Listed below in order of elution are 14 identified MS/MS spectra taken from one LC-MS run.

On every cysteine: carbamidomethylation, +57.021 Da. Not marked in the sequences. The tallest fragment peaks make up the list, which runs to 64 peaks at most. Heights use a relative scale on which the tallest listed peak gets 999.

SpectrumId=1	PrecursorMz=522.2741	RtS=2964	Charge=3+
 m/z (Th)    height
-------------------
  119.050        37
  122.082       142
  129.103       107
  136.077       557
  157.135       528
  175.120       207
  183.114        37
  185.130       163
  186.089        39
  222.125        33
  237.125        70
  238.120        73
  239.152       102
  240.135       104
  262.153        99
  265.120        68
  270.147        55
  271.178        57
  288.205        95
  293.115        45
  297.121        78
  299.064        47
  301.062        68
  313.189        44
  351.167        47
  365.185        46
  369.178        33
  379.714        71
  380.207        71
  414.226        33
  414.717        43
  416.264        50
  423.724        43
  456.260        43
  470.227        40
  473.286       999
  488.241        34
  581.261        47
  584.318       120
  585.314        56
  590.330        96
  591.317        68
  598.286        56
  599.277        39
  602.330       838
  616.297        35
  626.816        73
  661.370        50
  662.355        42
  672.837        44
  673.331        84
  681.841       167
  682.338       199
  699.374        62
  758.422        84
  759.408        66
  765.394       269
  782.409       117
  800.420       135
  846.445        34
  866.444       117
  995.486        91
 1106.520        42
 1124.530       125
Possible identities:
1. ALQKEETYEGQIR, 99%
Precursor mass error: +7.1 ppm; Bond coverage: 11 of 12; Organism: Ixodes scapularis; Residues whose order the peaks leave open: A1-L2
Labelled peaks:
| m/z | ion |
|---|---|
| 136.077 | imm Y |
| 157.135 | a2+ |
| 175.120 | y1+ |
| 185.130 | b2+ |
| 186.089 | internal GQ |
| 237.125 | internal TY-CO |
| 265.120 | internal TY |
| 271.178 | y2-NH3+ |
| 288.205 | y2+ |
| 293.115 | internal YE |
| 313.189 | b3+ |
| 416.264 | y3+ |
| 456.260 | y4-NH3+ |
| 473.286 | y4+ |
| 488.241 | internal KEET |
| 584.318 | y5-H2O+ |
| 602.330 | y5+ |
| 626.816 | y10++ |
| 681.841 | y11-H2O++ |
| 682.338 | b6-NH3+ |
| 699.374 | b6+ |
| 765.394 | y6+ |
| 782.409 | b7-H2O+ |
| 800.420 | b7+ |
| 866.444 | y7+ |
| 995.486 | y8+ |
| 1106.520 | y9-H2O+ |
| 1124.530 | y9+ |

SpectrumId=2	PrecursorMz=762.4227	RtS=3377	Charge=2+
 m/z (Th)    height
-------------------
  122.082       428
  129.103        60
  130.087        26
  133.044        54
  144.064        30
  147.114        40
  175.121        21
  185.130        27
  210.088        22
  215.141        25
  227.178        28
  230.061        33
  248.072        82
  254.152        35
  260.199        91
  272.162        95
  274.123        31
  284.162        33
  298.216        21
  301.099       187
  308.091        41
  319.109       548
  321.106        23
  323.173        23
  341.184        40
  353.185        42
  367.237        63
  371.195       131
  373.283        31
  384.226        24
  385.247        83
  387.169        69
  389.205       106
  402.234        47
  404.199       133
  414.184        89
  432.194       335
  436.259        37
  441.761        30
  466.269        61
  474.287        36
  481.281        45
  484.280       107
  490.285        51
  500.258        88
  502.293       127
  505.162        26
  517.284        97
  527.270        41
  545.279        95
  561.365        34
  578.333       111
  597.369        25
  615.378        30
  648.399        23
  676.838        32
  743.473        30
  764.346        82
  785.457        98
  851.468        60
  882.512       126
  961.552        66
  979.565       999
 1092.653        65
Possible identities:
1. CSALLPPPGTKPTGK, 99%
Precursor mass error: +8.6 ppm; Bond coverage: 8 of 14; Organism: Ixodes scapularis; Residues whose order the peaks leave open: C1-S2, P8-K11, P12-G14
Labelled peaks:
| m/z | ion |
|---|---|
| 129.103 | y1-H2O+ |
| 130.087 | y1-NH3+ |
| 133.044 | a1+ |
| 147.114 | y1+ |
| 185.130 | internal AL |
| 227.178 | internal LL |
| 230.061 | b2-H2O+ |
| 248.072 | b2+ |
| 254.152 | internal SAL-H2O |
| 272.162 | internal SAL |
| 298.216 | internal ALL |
| 301.099 | b3-H2O+ |
| 319.109 | b3+ |
| 353.185 | internal PPGT |
| 384.226 | y4-H2O+ |
| 385.247 | internal SALL |
| 402.234 | y4+ |
| 404.199 | a4+ |
| 414.184 | b4-H2O+ |
| 432.194 | b4+ |
| 441.761 | y9++ |
| 481.281 | y10-H2O++ |
| 490.285 | y10++ |
| 517.284 | a5+ |
| 527.270 | b5-H2O+ |
| 545.279 | b5+ |
| 578.333 | internal PPPGTK |
| 785.457 | y8+ |
| 882.512 | y9+ |
| 961.552 | y10-H2O+ |
| 979.565 | y10+ |
| 1092.653 | y11+ |

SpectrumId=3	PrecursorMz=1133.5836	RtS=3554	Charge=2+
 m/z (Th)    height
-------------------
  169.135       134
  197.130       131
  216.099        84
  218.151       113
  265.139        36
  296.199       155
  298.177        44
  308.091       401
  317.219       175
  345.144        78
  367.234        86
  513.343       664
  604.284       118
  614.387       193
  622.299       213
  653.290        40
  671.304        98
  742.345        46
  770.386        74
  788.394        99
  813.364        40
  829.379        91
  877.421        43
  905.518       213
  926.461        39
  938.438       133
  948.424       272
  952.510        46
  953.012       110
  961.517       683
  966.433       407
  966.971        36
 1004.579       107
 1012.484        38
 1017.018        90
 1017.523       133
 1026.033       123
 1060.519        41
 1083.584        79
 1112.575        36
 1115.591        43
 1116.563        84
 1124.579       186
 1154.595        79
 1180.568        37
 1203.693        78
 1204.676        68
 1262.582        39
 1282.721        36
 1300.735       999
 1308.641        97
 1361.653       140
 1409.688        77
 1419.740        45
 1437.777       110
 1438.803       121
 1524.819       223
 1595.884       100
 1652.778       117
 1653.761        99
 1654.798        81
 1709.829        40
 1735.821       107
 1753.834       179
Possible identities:
1. TNEPGTAASHPAGAVYQTPVVAK, 99%
Precursor mass error: +6.0 ppm; Bond coverage: 14 of 22; Organism: Ixodes scapularis; Residues whose order the peaks leave open: T1-N2, P4-A7, A12-A14, Y16-Q17, P19-V20
Labelled peaks:
| m/z | ion |
|---|---|
| 169.135 | internal PV-CO |
| 197.130 | internal PV |
| 216.099 | b2+ |
| 218.151 | y2+ |
| 296.199 | internal PVV |
| 298.177 | internal TPV |
| 317.219 | y3+ |
| 345.144 | b3+ |
| 367.234 | internal PVVA |
| 513.343 | y5+ |
| 614.387 | y6+ |
| 653.290 | b7-H2O+ |
| 671.304 | b7+ |
| 742.345 | b8+ |
| 829.379 | b9+ |
| 877.421 | b18++ |
| 905.518 | y8+ |
| 938.438 | a10+ |
| 948.424 | b10-H2O+ |
| 952.510 | y20-H2O++ |
| 953.012 | y20-NH3++ |
| 961.517 | y20++ |
| 966.433 | b10+ |
| 966.971 | b20-NH3++ |
| 1004.579 | y9+ |
| 1017.018 | y21-H2O++ |
| 1017.523 | y21-NH3++ |
| 1026.033 | y21++ |
| 1060.519 | b22++ |
| 1115.591 | y11-NH3+ |
| 1124.579 | precursor-H2O++ |
| 1203.693 | y12+ |
| 1262.582 | b14+ |
| 1282.721 | y13-H2O+ |
| 1300.735 | y13+ |
| 1361.653 | b15+ |
| 1437.777 | y14+ |
| 1524.819 | y15+ |
| 1595.884 | y16+ |
| 1652.778 | b17+ |
| 1735.821 | b18-H2O+ |
| 1753.834 | b18+ |

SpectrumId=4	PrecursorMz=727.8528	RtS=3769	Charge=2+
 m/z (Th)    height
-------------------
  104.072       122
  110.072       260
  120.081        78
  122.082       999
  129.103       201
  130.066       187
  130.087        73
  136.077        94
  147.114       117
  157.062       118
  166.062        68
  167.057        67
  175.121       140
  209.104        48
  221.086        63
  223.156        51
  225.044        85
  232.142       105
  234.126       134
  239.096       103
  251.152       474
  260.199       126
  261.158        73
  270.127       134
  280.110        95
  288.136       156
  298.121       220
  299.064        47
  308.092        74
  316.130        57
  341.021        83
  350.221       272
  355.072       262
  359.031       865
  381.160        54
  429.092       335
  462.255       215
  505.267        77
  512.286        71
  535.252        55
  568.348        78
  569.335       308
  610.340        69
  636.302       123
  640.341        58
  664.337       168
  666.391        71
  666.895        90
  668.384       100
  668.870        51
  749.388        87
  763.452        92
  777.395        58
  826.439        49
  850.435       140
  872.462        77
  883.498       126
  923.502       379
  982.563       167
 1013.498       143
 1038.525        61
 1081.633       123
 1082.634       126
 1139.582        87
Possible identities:
1. EWTDPSVQHDLK, 99%
Precursor mass error: +5.0 ppm; Bond coverage: 8 of 11; Residues whose order the peaks leave open: E1-W2, S6-V7, H9-D10
Labelled peaks:
| m/z | ion |
|---|---|
| 110.072 | imm H |
| 129.103 | y1-H2O+ |
| 130.087 | y1-NH3+ |
| 147.114 | y1+ |
| 260.199 | y2+ |
| 288.136 | a2+ |
| 298.121 | b2-H2O+ |
| 316.130 | b2+ |
| 462.255 | y8++ |
| 512.286 | y4+ |
| 640.341 | y5+ |
| 826.439 | y7+ |
| 923.502 | y8+ |
| 1038.525 | y9+ |
| 1139.582 | y10+ |

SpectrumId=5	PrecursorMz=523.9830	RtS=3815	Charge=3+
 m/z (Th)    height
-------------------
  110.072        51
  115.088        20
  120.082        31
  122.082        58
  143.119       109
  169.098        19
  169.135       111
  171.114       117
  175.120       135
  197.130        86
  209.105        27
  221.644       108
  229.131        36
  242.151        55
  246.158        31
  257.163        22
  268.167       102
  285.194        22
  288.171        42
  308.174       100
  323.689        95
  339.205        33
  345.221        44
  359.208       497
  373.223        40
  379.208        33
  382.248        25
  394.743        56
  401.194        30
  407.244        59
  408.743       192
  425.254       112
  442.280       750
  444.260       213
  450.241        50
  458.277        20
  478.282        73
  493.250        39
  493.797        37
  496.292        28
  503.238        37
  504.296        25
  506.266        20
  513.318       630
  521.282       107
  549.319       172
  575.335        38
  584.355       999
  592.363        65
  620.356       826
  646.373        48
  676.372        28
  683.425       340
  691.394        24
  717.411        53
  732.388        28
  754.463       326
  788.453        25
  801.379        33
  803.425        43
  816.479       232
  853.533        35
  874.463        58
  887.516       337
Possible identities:
1. NRVLTVSIQGKAGAR, 90%
Precursor mass error: +10.2 ppm; Bond coverage: 5 of 14; Organism: Oryctolagus cuniculus; Residues whose order the peaks leave open: N1-T5, S7-I8, Q9-G13
Labelled peaks:
| m/z | ion |
|---|---|
| 175.120 | y1+ |
| 229.131 | y2-NH3+ |
| 246.158 | y2+ |
| 257.163 | internal GKA |
| 442.280 | b8++ |
| 444.260 | y9++ |
| 493.797 | y10++ |
| 584.355 | b5+ |
| 683.425 | b6+ |
| 887.516 | y9+ |

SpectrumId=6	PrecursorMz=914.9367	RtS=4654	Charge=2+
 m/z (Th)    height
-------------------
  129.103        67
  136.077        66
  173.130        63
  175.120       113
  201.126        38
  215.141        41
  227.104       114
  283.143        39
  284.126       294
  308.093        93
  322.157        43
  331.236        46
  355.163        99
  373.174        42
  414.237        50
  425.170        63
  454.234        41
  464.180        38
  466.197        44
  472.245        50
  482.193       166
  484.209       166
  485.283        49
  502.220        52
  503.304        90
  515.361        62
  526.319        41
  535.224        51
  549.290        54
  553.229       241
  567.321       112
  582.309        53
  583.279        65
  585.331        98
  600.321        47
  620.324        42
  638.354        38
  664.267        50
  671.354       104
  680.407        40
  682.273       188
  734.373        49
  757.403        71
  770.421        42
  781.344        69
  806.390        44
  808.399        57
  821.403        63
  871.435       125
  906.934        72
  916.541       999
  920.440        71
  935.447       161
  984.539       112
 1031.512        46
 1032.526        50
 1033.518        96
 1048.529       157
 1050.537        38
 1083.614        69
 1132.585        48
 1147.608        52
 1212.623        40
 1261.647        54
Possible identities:
1. (-17.03)-QSPEGAEVLNSNANLM(+15.99)R, 99%
Precursor mass error: +9.1 ppm; Bond coverage: 12 of 16; Residues whose order the peaks leave open: Q1-E4, N14-L15
Labelled peaks:
| m/z | ion |
|---|---|
| 175.120 | y1+ |
| 284.126 | internal PEG |
| 322.157 | y2+ |
| 355.163 | internal PEGA |
| 414.237 | internal VLNS |
| 425.170 | b4+ |
| 464.180 | b5-H2O+ |
| 482.193 | b5+ |
| 484.209 | internal PEGAE |
| 535.224 | b6-H2O+ |
| 549.290 | y4+ |
| 553.229 | b6+ |
| 583.279 | internal PEGAEV |
| 620.324 | y5+ |
| 664.267 | b7-H2O+ |
| 682.273 | b7+ |
| 734.373 | y6+ |
| 757.403 | y7-CH4SO+ |
| 781.344 | b8+ |
| 821.403 | y7+ |
| 935.447 | y8+ |
| 1031.512 | y9-NH3+ |
| 1048.529 | y9+ |
| 1147.608 | y10+ |

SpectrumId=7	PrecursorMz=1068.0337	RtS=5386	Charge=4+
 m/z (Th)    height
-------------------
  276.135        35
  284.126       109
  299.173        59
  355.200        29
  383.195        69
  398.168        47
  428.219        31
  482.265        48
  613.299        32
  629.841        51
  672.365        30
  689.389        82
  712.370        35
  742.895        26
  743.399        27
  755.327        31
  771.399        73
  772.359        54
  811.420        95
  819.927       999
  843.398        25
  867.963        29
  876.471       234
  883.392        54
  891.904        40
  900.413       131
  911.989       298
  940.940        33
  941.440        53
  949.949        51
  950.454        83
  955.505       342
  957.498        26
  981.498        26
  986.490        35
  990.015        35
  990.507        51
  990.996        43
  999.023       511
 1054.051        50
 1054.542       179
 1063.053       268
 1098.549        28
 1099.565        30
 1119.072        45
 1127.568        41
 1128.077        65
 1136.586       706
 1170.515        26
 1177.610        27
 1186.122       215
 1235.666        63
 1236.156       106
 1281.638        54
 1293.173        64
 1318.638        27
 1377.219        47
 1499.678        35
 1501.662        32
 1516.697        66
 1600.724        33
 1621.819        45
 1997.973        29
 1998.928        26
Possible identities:
1. AQVETNEQGTESKNPADVVFQSSALPGPEAAIANEPNRFR, 90%
Precursor mass error: +7.6 ppm; Bond coverage: 19 of 39; Organism: Ixodes scapularis; Residues whose order the peaks leave open: A1-V3, T5-E7, G9-N14, P15-A16, P28-E29, A30-E35, P36-R40
Labelled peaks:
| m/z | ion |
|---|---|
| 276.135 | internal FQ |
| 284.126 | internal PAD |
| 299.173 | b3+ |
| 383.195 | internal PADV |
| 398.168 | internal NPAD |
| 428.219 | b4+ |
| 482.265 | internal PADVV |
| 629.841 | y11++ |
| 672.365 | y5-NH3+ |
| 689.389 | y5+ |
| 742.895 | y13++ |
| 743.399 | y13++ isotope |
| 755.327 | b7-NH3+ |
| 771.399 | y14++ |
| 772.359 | b7+ |
| 811.420 | y15-NH3++ |
| 819.927 | y15++ |
| 867.963 | y16-NH3++ |
| 876.471 | y16++ |
| 883.392 | b8-NH3+ |
| 891.904 | b17-NH3++ |
| 900.413 | b8+ |
| 911.989 | y17++ |
| 940.940 | b18-H2O++ |
| 941.440 | b18-NH3++ |
| 949.949 | b18++ |
| 950.454 | b18++ isotope |
| 955.505 | y18++ |
| 986.490 | y8-NH3+ |
| 990.015 | y19-H2O++ |
| 990.507 | y19-NH3++ |
| 999.023 | y19++ |
| 1054.051 | y20-H2O++ |
| 1054.542 | y20-NH3++ |
| 1063.053 | y20++ |
| 1099.565 | y9-NH3+ |
| 1128.077 | y21-NH3++ |
| 1136.586 | y21++ |
| 1177.610 | y22-NH3++ |
| 1186.122 | y22++ |
| 1235.666 | y23++ |
| 1293.173 | y24++ |
| 1377.219 | y26++ |
| 1499.678 | b14-NH3+ |
| 1516.697 | b14+ |
| 1621.819 | y15-NH3+ |
| 1997.973 | b19+ |

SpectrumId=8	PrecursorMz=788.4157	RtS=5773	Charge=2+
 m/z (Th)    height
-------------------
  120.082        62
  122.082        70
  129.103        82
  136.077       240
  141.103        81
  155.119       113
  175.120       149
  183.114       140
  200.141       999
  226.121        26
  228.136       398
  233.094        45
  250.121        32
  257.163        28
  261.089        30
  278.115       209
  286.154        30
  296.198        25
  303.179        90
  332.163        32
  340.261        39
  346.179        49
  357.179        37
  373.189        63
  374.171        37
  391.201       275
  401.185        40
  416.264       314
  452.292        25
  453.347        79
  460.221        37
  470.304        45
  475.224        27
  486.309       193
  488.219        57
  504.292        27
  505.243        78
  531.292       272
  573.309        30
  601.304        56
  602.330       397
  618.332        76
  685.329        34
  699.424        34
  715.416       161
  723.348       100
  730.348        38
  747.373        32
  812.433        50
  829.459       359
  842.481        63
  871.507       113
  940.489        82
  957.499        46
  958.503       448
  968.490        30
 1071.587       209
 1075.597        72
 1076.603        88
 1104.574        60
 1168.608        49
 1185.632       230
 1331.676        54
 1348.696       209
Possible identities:
1. NIYNLENLADLQR, 99%
Precursor mass error: +7.3 ppm; Bond coverage: 11 of 12; Residues whose order the peaks leave open: N1-I2
Labelled peaks:
| m/z | ion |
|---|---|
| 136.077 | imm Y |
| 175.120 | y1+ |
| 200.141 | a2+ |
| 228.136 | b2+ |
| 250.121 | internal YN-CO |
| 278.115 | internal YN |
| 286.154 | y2-NH3+ |
| 303.179 | y2+ |
| 357.179 | internal NLE |
| 373.189 | b3-H2O+ |
| 374.171 | b3-NH3+ |
| 391.201 | b3+ |
| 416.264 | y3+ |
| 488.219 | b4-NH3+ |
| 505.243 | b4+ |
| 531.292 | y4+ |
| 601.304 | b5-NH3+ |
| 602.330 | y5+ |
| 618.332 | b5+ |
| 715.416 | y6+ |
| 730.348 | b6-NH3+ |
| 747.373 | b6+ |
| 812.433 | y7-NH3+ |
| 829.459 | y7+ |
| 940.489 | y8-H2O+ |
| 958.503 | y8+ |
| 1071.587 | y9+ |
| 1168.608 | y10-NH3+ |
| 1185.632 | y10+ |
| 1331.676 | y11-NH3+ |
| 1348.696 | y11+ |

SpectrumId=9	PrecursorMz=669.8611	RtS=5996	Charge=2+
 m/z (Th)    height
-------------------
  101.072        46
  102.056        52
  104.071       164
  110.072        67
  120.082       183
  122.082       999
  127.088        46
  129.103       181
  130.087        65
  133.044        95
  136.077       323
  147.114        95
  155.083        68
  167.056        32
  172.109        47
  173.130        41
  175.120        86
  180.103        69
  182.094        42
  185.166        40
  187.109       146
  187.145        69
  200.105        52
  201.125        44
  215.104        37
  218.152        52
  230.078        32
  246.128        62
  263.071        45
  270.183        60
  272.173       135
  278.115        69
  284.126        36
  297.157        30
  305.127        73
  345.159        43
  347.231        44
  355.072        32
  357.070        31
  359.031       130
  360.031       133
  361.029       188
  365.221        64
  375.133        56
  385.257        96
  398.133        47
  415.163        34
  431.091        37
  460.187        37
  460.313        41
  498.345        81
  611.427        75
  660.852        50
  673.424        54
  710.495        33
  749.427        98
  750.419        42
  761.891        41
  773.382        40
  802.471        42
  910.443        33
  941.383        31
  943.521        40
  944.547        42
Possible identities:
1. QAYNIGDLVFAK, 90%
Precursor mass error: +7.2 ppm; Bond coverage: 5 of 11; Residues whose order the peaks leave open: Q1-A2, Y3-I5, G6-V9
Labelled peaks:
| m/z | ion |
|---|---|
| 101.072 | a1+ |
| 120.082 | imm F |
| 129.103 | y1-H2O+ |
| 130.087 | y1-NH3+ |
| 136.077 | imm Y |
| 147.114 | y1+ |
| 172.109 | a2+ |
| 182.094 | b2-H2O+ |
| 200.105 | b2+ |
| 201.125 | y2-NH3+ |
| 218.152 | y2+ |
| 345.159 | b3-H2O+ |
| 365.221 | y3+ |
| 460.187 | b4-NH3+ |
| 660.852 | precursor-H2O++ |
| 749.427 | y7+ |

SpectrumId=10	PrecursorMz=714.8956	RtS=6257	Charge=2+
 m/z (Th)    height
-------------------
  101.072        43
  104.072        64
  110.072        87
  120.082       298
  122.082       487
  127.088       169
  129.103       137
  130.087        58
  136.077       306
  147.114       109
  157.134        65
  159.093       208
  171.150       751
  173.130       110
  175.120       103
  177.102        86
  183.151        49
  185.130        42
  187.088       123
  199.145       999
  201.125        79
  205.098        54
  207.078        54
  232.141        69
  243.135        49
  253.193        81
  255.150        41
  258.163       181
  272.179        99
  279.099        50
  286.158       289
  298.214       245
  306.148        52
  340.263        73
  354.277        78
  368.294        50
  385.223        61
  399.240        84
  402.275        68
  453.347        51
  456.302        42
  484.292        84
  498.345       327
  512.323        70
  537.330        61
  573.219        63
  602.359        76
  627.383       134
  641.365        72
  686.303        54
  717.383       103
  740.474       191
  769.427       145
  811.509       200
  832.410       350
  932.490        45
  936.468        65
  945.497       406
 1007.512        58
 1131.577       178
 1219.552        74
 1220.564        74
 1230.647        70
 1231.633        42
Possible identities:
1. VVVWIDDAEAALK, 99%
Precursor mass error: +7.4 ppm; Bond coverage: 8 of 12; Residues whose order the peaks leave open: A8-E9, A10-L12
Labelled peaks:
| m/z | ion |
|---|---|
| 129.103 | y1-H2O+ |
| 130.087 | y1-NH3+ |
| 147.114 | y1+ |
| 157.134 | internal AL-CO |
| 159.093 | imm W |
| 171.150 | a2+ |
| 185.130 | internal AL |
| 199.145 | b2+ |
| 258.163 | internal VW-CO |
| 286.158 | internal VW |
| 298.214 | b3+ |
| 385.223 | internal VVW |
| 399.240 | internal VWI |
| 402.275 | y4+ |
| 456.302 | a4+ |
| 484.292 | b4+ |
| 602.359 | y6+ |
| 717.383 | y7+ |
| 832.410 | y8+ |
| 945.497 | y9+ |
| 1131.577 | y10+ |
| 1230.647 | y11+ |

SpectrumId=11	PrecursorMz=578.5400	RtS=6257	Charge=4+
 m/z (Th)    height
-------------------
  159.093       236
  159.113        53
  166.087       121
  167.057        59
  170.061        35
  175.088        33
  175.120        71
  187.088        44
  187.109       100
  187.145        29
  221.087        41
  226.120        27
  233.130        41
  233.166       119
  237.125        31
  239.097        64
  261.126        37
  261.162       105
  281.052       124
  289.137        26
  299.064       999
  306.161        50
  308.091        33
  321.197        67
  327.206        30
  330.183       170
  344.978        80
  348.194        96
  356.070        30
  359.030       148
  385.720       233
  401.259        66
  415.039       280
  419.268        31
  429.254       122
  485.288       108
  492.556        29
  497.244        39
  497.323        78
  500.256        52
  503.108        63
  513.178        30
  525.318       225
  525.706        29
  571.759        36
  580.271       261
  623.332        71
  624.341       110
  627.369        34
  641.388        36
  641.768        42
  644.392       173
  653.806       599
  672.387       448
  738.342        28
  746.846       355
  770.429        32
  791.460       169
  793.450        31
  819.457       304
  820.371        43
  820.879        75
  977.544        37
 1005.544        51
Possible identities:
1. RPLSAFFWFCNDERPNVR, 99%
Precursor mass error: +8.3 ppm; Bond coverage: 10 of 17; Organism: Ixodes scapularis; Residues whose order the peaks leave open: R1-A5, N11-D12, P15-V17
Labelled peaks:
| m/z | ion |
|---|---|
| 159.093 | imm W |
| 175.120 | y1+ |
| 321.197 | y5++ |
| 385.720 | y6++ |
| 485.288 | y4+ |
| 497.323 | a5+ |
| 500.256 | y8++ |
| 525.318 | b5+ |
| 571.759 | y9-NH3++ |
| 580.271 | y9++ |
| 641.388 | y5+ |
| 644.392 | a6+ |
| 653.806 | y10++ |
| 672.387 | b6+ |
| 746.846 | y11++ |
| 770.429 | y6+ |
| 791.460 | a7+ |
| 819.457 | b7+ |
| 977.544 | a8+ |
| 1005.544 | b8+ |

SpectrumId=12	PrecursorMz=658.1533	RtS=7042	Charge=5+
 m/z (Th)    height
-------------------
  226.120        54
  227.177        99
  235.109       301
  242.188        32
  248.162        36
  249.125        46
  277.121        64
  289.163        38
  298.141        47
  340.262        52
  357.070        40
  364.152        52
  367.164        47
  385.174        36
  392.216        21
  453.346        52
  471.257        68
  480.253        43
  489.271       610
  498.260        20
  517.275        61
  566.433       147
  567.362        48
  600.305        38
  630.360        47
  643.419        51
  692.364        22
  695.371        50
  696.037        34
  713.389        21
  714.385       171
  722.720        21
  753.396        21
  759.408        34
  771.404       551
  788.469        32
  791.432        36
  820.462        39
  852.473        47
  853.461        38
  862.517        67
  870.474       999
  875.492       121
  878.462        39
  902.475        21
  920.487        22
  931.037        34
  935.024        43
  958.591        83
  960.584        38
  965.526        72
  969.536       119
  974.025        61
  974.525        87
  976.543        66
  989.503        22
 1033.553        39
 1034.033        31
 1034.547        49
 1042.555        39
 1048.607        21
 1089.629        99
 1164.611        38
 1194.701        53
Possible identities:
1. SFESVSLKFESWGLDKLLNHVVGPQPGSTK, 90%
Precursor mass error: +8.1 ppm; Bond coverage: 10 of 29; Residues whose order the peaks leave open: S1-F2, S4-K8, F9-H20, P24-Q25, G27-S28, T29-K30
Labelled peaks:
| m/z | ion |
|---|---|
| 226.120 | internal PQ |
| 227.177 | internal LL |
| 235.109 | b2+ |
| 242.188 | internal LK |
| 248.162 | y2+ |
| 249.125 | internal FE-CO |
| 277.121 | internal FE |
| 364.152 | b3+ |
| 392.216 | y4+ |
| 471.257 | y5-H2O+ |
| 489.271 | y5+ |
| 600.305 | y6-NH3+ |
| 714.385 | y7+ |
| 753.396 | y8-H2O+ |
| 771.404 | y8+ |
| 852.473 | y9-H2O+ |
| 870.474 | y9+ |
| 878.462 | b8+ |
| 969.536 | y10+ |

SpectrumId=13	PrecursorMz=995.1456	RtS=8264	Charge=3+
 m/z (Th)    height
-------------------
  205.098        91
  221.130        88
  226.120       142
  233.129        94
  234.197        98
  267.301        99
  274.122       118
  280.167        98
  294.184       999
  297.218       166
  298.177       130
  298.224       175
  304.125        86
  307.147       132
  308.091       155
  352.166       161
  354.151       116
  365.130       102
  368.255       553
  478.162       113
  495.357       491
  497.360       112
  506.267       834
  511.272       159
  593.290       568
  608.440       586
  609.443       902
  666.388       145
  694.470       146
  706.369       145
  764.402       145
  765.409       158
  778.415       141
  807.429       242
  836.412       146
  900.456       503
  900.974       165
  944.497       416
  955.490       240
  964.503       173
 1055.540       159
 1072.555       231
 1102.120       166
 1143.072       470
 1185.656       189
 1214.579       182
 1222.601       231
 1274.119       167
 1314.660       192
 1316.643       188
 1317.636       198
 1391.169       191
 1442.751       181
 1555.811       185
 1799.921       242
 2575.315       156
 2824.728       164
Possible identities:
1. GFFSTCEDIQGWLQEIQHTLSPDFK, 99%
Precursor mass error: +9.8 ppm; Bond coverage: 14 of 24; Residues whose order the peaks leave open: G1-F2, S4-T5, C6-W12, P22-D23, F24-K25
Labelled peaks:
| m/z | ion |
|---|---|
| 205.098 | b2+ |
| 280.167 | internal LSP-H2O |
| 294.184 | y2+ |
| 298.177 | internal LSP |
| 352.166 | b3+ |
| 478.162 | internal STCE |
| 506.267 | y4+ |
| 593.290 | y5+ |
| 706.369 | y6+ |
| 778.415 | y13++ |
| 807.429 | y7+ |
| 944.497 | y8+ |
| 955.490 | y16-NH3++ |
| 1055.540 | y9-NH3+ |
| 1072.555 | y9+ |
| 1185.656 | y10+ |
| 1222.601 | y20++ |
| 1314.660 | y11+ |
| 1316.643 | y22++ |
| 1442.751 | y12+ |
| 1555.811 | y13+ |

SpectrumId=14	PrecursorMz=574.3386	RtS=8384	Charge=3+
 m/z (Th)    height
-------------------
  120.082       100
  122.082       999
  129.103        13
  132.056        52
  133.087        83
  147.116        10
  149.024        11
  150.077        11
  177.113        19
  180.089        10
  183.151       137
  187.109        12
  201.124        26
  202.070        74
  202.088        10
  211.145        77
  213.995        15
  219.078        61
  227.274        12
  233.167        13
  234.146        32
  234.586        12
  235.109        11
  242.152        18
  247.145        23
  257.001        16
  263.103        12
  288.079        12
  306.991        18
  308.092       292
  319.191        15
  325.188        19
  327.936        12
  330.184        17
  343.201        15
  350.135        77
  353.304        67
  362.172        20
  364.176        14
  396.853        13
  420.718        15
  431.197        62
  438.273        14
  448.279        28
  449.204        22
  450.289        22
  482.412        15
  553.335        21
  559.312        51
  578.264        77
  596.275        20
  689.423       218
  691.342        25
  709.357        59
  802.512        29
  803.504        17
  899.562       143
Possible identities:
1. ISFDVFLPILQTISK, 99%
Precursor mass error: +7.5 ppm; Bond coverage: 8 of 14; Residues whose order the peaks leave open: I1-S2, F3-F6, L10-Q11, T12-I13
Labelled peaks:
| m/z | ion |
|---|---|
| 120.082 | imm F |
| 129.103 | y1-H2O+ |
| 147.116 | y1+ |
| 201.124 | b2+ |
| 234.146 | y2+ |
| 325.188 | internal LQT-H2O |
| 330.184 | b3-H2O+ |
| 343.201 | internal LQT |
| 350.135 | internal SFD |
| 362.172 | internal FDV |
| 448.279 | y4+ |
| 449.204 | internal SFDV |
| 450.289 | y8++ |
| 553.335 | internal PILQT |
| 559.312 | y5-NH3+ |
| 689.423 | y6+ |
| 709.357 | b6+ |
| 802.512 | y7+ |
| 899.562 | y8+ |

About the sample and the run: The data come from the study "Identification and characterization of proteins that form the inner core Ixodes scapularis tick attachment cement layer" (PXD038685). The study covers Ixodes scapularis and Oryctolagus cuniculus. Sample conditions: extract: urea protein extract, trypsin digest. The peptides result from digestion with trypsin. Mass spectrometer: Q Exactive HF.